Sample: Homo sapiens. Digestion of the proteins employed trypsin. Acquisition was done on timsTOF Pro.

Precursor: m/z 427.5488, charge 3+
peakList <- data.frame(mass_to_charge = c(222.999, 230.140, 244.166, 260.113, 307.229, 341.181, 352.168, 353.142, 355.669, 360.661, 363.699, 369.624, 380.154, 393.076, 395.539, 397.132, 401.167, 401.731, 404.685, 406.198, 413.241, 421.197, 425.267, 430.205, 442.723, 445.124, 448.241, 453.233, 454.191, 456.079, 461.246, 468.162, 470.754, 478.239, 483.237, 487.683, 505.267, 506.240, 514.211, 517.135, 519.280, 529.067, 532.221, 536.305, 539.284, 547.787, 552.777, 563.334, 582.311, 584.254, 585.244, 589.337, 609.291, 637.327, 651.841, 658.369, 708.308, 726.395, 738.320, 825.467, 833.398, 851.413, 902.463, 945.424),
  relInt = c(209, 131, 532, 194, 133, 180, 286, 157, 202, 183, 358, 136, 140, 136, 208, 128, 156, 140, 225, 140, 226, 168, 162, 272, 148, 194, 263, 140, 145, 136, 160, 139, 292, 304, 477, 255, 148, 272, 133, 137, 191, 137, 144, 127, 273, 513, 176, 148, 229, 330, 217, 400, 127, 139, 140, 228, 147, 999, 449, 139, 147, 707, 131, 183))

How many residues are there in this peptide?
Its length is 12 residues.

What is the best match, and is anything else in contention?
GEGPDVHMTLPK (very strong)

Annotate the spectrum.
- y2, 244.166
- y6^2, 363.699
- y7^2, 413.241
- y8^2, 470.754
- HMTL internal, 483.237
- y9^2, 519.280
- y10-17^2, 539.284
- y10^2, 547.787
- y5, 589.337
- y6, 726.395
- y7, 825.467

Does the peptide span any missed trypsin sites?
There are none.

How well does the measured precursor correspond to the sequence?
Theoretical m/z 427.5483; mass error +1.2 ppm.

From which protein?
Neuroblast differentiation-associated protein AHNAK (AHNAK, Q09666), residues 643 to 654.